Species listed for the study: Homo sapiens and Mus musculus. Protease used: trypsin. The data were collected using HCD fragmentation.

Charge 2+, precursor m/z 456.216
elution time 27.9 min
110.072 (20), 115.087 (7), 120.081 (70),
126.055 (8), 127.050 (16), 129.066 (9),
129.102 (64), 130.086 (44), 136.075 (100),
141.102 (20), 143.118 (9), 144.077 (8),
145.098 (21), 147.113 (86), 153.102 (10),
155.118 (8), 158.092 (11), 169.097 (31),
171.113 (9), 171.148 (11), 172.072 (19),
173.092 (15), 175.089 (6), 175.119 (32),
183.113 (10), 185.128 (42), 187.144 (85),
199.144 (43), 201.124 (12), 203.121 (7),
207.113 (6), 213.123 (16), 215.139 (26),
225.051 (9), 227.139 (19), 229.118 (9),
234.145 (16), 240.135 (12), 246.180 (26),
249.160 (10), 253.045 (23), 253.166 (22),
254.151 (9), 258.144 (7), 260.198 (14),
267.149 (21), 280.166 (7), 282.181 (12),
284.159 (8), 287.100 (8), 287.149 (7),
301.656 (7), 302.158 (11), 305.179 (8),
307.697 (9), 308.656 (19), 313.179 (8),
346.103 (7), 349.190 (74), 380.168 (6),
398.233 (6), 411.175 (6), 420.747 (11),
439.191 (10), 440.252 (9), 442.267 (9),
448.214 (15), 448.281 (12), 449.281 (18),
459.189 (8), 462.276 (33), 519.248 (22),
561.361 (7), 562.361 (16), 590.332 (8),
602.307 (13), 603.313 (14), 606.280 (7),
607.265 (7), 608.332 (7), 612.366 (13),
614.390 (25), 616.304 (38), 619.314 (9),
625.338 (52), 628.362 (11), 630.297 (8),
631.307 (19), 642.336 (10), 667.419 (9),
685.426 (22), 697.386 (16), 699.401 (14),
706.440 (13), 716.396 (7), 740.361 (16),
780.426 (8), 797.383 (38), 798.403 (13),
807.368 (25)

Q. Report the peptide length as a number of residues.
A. 8 residues long.

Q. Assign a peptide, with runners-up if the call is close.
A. NGDYLCVK, 99%

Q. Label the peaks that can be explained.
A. 147.113 is y1, 246.180 is y2, 349.190 is y3, 462.276 is y4, 625.338 is y5, 313.179 is y5^2, 740.361 is y6, 797.383 is y7, 172.072 is b2, 287.100 is b3, 129.102 is y1-H2O, 130.086 is y1-NH3, 144.077 is a2, 136.075 is Y immonium

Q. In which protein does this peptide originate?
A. Eukaryotic translation initiation factor 3 subunit B (EIF3B, P55884, Homo sapiens), residues 522 to 529 (not unique: other genes encoding it, 1).

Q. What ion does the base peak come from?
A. The signal at m/z 136.075 corresponds to Y immonium, namely the immonium ion of tyrosine.